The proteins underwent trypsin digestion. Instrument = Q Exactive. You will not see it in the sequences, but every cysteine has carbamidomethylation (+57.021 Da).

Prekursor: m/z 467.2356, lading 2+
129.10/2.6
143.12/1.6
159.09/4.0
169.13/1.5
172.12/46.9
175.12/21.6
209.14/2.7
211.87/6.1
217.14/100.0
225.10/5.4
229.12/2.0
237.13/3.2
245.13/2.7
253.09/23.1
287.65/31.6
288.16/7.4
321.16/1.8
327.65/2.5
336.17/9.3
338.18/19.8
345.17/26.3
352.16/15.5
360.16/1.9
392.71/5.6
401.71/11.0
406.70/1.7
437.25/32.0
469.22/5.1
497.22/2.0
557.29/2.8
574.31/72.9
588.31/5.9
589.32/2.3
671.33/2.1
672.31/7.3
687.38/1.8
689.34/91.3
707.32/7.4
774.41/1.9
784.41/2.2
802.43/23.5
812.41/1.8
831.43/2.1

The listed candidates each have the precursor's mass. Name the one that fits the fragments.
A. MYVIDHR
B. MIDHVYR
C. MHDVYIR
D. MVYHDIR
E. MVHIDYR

Select B (MIDHVYR). Matched ions (b and y): 3 for A, 11 for B, 3 for C, 3 for D and 4 for E.

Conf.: 0.99
Peak assignments: 175.12 -> y(1) +R | 338.18 -> y(2) +Y | 437.25 -> y(3) +V | 574.31 -> y(4) +H | 689.34 -> y(5) +D | 345.17 -> y(5)^2 | 802.43 -> y(6) +I | 401.71 -> y(6)^2 | 245.13 -> b(2) +MI | 360.16 -> b(3) +D | 497.22 -> b(4) +H | 321.16 -> y(2)-NH3 | 557.29 -> y(4)-NH3 | 671.33 -> y(5)-H2O | 672.31 -> y(5)-NH3 | 336.17 -> y(5)-H2O^2 | 784.41 -> y(6)-H2O | 392.71 -> y(6)-H2O^2 | 217.14 -> a(2) | 469.22 -> a(4) | 209.14 -> internal HV-CO | 225.10 -> internal DH-CO | 229.12 -> internal ID | 237.13 -> internal HV | 253.09 -> internal DH | 352.16 -> internal DHV
Looks chimeric with: TGSVDALNR, charge 2, m/z 466.74; its peaks: 588.31 -> y(5) | 687.38 -> y(6) | 774.41 -> y(7) | 831.43 -> y(8)